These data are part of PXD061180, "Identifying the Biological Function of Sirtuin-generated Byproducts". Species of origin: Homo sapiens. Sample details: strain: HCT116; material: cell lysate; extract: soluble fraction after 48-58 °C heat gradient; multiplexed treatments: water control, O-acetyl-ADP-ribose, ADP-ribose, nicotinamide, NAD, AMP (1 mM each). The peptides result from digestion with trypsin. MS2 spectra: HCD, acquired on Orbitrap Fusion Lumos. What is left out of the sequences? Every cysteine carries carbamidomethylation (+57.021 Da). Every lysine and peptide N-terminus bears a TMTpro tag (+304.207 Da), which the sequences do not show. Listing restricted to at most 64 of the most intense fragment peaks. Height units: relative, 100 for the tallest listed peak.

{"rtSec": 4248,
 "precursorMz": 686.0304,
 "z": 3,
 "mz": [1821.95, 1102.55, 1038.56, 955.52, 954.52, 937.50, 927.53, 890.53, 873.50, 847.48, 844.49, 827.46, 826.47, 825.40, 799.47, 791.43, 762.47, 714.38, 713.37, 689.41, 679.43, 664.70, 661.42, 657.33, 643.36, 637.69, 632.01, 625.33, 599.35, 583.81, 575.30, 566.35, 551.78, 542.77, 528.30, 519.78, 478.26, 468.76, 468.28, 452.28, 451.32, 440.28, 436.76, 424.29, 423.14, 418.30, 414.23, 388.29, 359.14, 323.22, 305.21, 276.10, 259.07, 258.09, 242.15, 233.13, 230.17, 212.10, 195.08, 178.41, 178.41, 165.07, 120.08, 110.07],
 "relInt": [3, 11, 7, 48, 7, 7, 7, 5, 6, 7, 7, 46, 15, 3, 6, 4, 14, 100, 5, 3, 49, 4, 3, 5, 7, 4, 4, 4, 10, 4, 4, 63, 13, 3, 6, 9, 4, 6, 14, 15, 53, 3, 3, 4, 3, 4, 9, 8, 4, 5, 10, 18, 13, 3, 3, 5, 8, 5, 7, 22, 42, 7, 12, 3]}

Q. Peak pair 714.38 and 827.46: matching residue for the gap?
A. Gap 113.08: leucine or isoleucine (L/I), residue mass 113.08.

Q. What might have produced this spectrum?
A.
- FFDLQM[Oxidation]QM[Oxidation]LDK (confidence 99%)

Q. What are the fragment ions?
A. y1 451.32 | y2 566.35 | y3 679.43 | y4 826.47 | y5 954.52 | b1 452.28 | b2 599.35 | b3 714.38 | b4 827.46 | b5 955.52 | b6 1102.55 | y3-H2O 661.42 | y4-CH4SO 762.47 | y5-CH4SO 890.53 | y5-H2O^2+ 468.76 | y6-NH3^2+ 542.77 | b5-H2O 937.50 | b6-CH4SO 1038.56 | a1 424.29 | a4 799.47 | a5 927.53 | parent-CH4SO^3+ 664.70 | internal-LQ 242.15 | internal-QM[Oxidation] 276.10 | internal-M[Oxidation]QM[Oxidation] 423.14 | immonium F 120.08 | tag ion 305.21

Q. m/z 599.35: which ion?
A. The peak at m/z 599.35 is the ion b2, which here means the first 2 residues (FF), charge 1+.

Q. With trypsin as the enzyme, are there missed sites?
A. Missed cleavages: none.

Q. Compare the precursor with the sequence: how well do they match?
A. A theoretical m/z of 686.0295 puts the error at +1.3 ppm.